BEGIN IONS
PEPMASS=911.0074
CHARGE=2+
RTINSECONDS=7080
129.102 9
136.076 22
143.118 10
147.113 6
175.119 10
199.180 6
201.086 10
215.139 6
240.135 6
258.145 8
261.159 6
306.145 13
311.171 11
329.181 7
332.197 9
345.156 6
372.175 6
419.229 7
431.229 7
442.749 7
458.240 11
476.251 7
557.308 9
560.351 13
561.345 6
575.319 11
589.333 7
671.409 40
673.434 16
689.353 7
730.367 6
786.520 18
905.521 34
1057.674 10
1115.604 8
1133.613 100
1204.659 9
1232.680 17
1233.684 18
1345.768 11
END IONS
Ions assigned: y_1 +K (147.113) | y_7 (671.409) | y_9 +PH (905.521) | y_11 +PM (1133.613) | y_12 +V (1232.680) | y_13 +L (1345.768) | b_3 +GIS (258.145) | b_4 +A (329.181) | b_5 +F (476.251) | b_6 +L (589.333) | y_1-H2O (129.102) | y_11-H2O (1115.604) | b_3-H2O (240.135) | b_4-H2O (311.171) | b_5-H2O (458.240) | a_2 (143.118) | FL internal (261.159) | SAF internal (306.145) | AFL internal (332.197) | ISAF internal (419.229) | y_12 13C (1233.684)
Call: GISAFLVPMPHPGLSLGK
Match probability: 0.90
Alternatives: none found
Formula: C85H137N21O21S; Monoisotopic mass: 1820.0019 Da; Intensity explained: 65%; From protein: Short-chain specific acyl-CoA dehydrogenase, mitochondrial (acads, A0A8C4H9R0); Residues: 219-236; Protein's organism: Dicentrarchus labrax

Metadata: The material is from Dicentrarchus labrax. Sample conditions: material: liver; time: 85 days of feeding. Cleavage enzyme: trypsin. For these measurements the instrument was Q Exactive.